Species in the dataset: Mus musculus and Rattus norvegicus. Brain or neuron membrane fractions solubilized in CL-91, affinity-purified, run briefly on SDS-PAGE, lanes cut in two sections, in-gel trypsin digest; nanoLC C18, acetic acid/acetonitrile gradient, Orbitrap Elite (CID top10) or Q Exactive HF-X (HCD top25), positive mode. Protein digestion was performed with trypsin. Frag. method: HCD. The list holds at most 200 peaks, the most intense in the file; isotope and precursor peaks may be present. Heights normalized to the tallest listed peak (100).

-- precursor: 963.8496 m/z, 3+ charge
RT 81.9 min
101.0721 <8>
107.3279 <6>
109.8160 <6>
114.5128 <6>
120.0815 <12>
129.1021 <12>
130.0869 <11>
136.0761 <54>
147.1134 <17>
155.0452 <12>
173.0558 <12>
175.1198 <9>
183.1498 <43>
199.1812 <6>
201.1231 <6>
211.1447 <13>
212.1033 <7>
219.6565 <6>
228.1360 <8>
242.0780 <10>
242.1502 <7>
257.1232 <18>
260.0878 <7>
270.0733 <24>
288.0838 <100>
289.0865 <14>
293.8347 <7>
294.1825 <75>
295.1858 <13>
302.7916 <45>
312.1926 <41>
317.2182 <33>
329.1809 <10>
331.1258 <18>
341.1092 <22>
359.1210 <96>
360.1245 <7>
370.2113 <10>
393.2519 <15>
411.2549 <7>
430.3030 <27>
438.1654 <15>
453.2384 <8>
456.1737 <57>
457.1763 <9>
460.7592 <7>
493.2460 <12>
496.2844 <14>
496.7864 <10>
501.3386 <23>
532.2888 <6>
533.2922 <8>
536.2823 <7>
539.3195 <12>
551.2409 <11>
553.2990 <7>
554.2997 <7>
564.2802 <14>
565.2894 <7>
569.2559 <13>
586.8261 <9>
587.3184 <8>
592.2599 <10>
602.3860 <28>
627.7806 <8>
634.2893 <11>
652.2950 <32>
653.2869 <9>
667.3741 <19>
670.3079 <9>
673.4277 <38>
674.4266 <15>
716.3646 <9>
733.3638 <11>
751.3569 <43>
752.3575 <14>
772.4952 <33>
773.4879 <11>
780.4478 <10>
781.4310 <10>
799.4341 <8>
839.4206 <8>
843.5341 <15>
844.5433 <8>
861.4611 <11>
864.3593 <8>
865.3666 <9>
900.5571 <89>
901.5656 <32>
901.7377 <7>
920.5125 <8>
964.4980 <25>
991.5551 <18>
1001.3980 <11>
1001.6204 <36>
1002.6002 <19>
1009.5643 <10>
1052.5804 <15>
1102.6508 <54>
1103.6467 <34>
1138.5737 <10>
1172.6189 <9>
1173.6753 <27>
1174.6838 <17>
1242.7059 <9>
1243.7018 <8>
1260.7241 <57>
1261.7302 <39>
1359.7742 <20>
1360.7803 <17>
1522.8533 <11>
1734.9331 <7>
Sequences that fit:
- (fo)-SGDAPITVQQLGTAYVSATTGAVATALGLK: 0.90
Intensity explained: 73%; Cleavages seen: 21 of 29; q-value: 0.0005
Annotation:
288.0838: b3
359.1210: b4
900.5571: y10
294.1825: internal PIT-H2O
1260.7241: y14
456.1737: b5
1102.6508: y12
136.0761: immonium Y
183.1498: internal PI-CO
751.3569: b8-H2O
312.1926: internal PIT
1261.7302: y14 13C
673.4277: y7
1103.6467: y12 13C
772.4952: y8
317.2182: y3
901.5656: y10 13C
652.2950: b7-H2O
602.3860: y6
1173.6753: y13
430.3030: y4
270.0733: b3-H2O
501.3386: y5
341.1092: b4-H2O
1359.7742: y15
257.1232: internal QQ
331.1258: a4
1360.7803: y15 13C
1174.6838: y13 13C
147.1134: y1
438.1654: b5-H2O
674.4266: y7 13C
843.5341: y9
1052.5804: y22-NH3^2
752.3575: b8-H2O 13C
289.0865: b3 13C
295.1858: internal PIT-H2O 13C
211.1447: internal PI
569.2559: b6
129.1021: y1-H2O
155.0452: b2-H2O
173.0558: b2
539.3195: internal PITVQ
130.0869: y1-NH3
551.2409: b6-H2O
1522.8533: y16
370.2113: internal QQL
329.1809: internal TVQ
1138.5737: b11
670.3079: b7
457.1763: b5 13C
1242.7059: y14-H2O
228.1360: internal VQ
101.0721: immonium Q
844.5433: y9 13C
1243.7018: y14-H2O 13C
260.0878: a3
1734.9331: y19-NH3
360.1245: b4 13C
242.1502: internal QL
201.1231: internal TV